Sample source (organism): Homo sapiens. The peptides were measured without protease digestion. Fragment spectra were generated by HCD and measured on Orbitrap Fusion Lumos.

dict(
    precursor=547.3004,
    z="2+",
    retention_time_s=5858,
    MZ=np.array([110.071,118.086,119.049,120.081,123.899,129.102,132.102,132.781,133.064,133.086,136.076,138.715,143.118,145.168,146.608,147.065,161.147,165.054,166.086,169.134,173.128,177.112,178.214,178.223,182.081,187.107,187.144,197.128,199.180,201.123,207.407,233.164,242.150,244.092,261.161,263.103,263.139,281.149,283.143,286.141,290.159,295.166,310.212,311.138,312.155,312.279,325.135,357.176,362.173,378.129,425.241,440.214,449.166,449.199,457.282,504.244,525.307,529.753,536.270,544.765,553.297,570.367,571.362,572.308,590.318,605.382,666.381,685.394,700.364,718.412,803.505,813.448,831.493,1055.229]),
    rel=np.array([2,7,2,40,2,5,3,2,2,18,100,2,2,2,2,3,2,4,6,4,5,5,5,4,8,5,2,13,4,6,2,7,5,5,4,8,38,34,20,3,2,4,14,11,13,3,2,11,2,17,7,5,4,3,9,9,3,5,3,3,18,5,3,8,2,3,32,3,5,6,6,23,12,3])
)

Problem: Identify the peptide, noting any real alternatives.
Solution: IQDPVIFYV [99%]

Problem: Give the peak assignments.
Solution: 118.086: y1, 120.081: Imm-F, 136.076: Imm-Y, 169.134: internal PV-CO, 197.128: internal PV, 233.164: internal IF-CO, 242.150: b2, 244.092: internal QD, 261.161: internal IF, 263.139: y2-H2O, 281.149: y2, 283.143: internal FY-CO, 310.212: internal PVI, 311.138: internal FY, 312.155: internal DPV, 357.176: b3, 425.241: internal DPVI, 440.214: internal QDPV, 457.282: internal PVIF, 536.270: b5-NH3, 553.297: b5, 666.381: b6, 813.448: b7

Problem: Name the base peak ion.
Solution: The peak at m/z 136.076 is Imm-Y: the immonium ion of tyrosine.